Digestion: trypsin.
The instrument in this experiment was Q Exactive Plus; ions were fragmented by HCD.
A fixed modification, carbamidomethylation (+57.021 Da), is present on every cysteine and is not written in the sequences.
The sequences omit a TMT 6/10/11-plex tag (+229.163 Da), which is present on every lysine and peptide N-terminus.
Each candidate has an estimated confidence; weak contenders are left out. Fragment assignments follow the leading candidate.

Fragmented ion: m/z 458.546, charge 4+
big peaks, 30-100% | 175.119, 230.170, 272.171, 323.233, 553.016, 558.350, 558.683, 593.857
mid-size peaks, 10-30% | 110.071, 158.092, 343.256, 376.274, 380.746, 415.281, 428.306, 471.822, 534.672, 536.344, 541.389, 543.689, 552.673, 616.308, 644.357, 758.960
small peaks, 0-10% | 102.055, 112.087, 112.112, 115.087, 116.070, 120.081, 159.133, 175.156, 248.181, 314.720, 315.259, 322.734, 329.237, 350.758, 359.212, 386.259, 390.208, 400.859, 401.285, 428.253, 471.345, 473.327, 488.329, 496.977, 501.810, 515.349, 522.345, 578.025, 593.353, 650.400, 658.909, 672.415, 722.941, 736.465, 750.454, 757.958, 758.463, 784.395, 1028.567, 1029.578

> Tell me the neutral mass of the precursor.
Neutral mass = 4 × (m/z − 1.00728) = 1830.155 Da.

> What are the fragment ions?
175.119,y1
323.233,y3^2
380.746,y4^2
501.810,y6^2
496.977,y8^3
343.256,b1
350.758,b2^2
415.281,b3^2
471.822,b4^2
536.344,b5^2
593.857,b6^2
650.400,b7^2
553.016,b8^3
158.092,y1-17
515.349,y2-17
314.720,y3-17^2
315.259,a1
471.345,int LK
102.055,immonium E
112.087,immonium R-17
230.170,intact tag

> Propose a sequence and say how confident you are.
IKELEDLKR (99%)